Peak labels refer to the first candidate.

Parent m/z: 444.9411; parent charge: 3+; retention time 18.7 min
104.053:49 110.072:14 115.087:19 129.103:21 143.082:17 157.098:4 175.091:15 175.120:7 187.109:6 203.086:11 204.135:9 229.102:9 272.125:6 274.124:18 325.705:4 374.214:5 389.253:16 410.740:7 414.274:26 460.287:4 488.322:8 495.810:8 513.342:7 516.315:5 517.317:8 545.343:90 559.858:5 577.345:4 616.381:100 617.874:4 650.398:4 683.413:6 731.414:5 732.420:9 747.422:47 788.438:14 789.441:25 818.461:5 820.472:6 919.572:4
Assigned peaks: 204.14 -> y(2) +GK, 414.27 -> y(4) +PL, 513.34 -> y(5) +V, 650.40 -> y(6) +H, 325.71 -> y(6)^2, 919.57 -> y(9) +GVL, 460.29 -> y(9)^2, 495.81 -> y(10)^2 +A, 559.86 -> y(11)^2 +K, 683.41 -> b(7), 820.47 -> b(8) +H, 410.74 -> b(8)^2, 129.10 -> y(1)-18, 187.11 -> a(2), 110.07 -> imm(H)
Plausible peptides:
#1 VDKAGVLHVPLGK [99%]
Molecular formula: C61H105N17O16
Monoisotopic mass: 1331.7925 Da
Intensity explained: 21%
Protein match: Large ribosomal subunit protein uL1 (rplA, A0A4P6HIM8)
Location: 165-177
Precursor neutral mass: 1331.801 Da
Residues the ladder does not order: V1-D2, G5-L7, P10-L11, G12-K13

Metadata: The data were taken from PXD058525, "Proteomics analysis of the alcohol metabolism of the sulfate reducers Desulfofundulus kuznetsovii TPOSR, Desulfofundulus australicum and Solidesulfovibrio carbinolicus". The sample: material: cells; genotype: wild type; treatment: electron donor: methanol; dose: 20 mM; medium: sulfate basal medium with cobalt and vitamin B12; time: mid-exponential phase. Proteins were cut into peptides with trypsin. Peptides were fragmented with HCD and the spectra were recorded on Orbitrap Exploris 480.